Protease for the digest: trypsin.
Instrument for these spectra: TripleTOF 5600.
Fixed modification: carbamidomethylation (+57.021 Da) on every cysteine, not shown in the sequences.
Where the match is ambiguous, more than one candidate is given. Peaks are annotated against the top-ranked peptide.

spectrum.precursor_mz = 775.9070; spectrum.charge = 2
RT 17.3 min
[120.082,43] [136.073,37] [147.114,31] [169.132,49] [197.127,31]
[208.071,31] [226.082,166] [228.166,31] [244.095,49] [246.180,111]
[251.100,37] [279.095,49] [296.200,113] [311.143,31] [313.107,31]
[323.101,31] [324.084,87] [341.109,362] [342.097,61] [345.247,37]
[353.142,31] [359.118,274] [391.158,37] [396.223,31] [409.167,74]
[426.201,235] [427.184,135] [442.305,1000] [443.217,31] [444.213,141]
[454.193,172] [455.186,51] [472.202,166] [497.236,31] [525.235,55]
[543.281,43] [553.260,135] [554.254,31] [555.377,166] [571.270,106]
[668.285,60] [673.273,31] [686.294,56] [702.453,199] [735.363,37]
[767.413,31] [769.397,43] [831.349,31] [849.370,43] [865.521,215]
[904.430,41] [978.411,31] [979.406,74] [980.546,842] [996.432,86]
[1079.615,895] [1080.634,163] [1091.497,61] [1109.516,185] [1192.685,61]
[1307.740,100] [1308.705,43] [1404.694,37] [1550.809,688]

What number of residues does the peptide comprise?
It contains 13 residues.

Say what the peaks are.
120.082 [imm(F)], 136.073 [imm(Y)], 147.114 [y1], 169.132 [int. PV-CO], 197.127 [int. PV], 226.082 [b2-H2O], 244.095 [b2], 246.180 [y2], 279.095 [int. DY], 341.109 [b3-H2O], 342.097 [b3-NH3], 345.247 [y3], 359.118 [b3], 442.305 [y4], 443.217 [int. DIVD], 454.193 [b4-H2O], 455.186 [b4-NH3], 472.202 [b4], 525.235 [int. VDYF], 543.281 [a5], 553.260 [b5-H2O], 554.254 [b5-NH3], 555.377 [y5], 571.270 [b5], 668.285 [b6-H2O], 686.294 [b6], 702.453 [y6], 831.349 [b7-H2O], 849.370 [b7], 865.521 [y7], 978.411 [b8-H2O], 979.406 [b8-NH3], 980.546 [y8], 996.432 [b8], 1079.615 [y9], 1091.497 [b9-H2O], 1109.516 [b9], 1192.685 [y10], 1307.740 [y11], 1404.694 [b12], 1550.809 [p]

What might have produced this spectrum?
ENDIVDYFIPVVK
Conf.: confident, 99%

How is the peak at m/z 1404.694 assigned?
Identity of m/z 1404.694: b12 - the first 12 residues (ENDIVDYFIPVV), charge 1+.

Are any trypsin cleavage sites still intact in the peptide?
No missed sites.

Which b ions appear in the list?
b2, b3, b4, b5, b6, b7, b8, b9 and b12.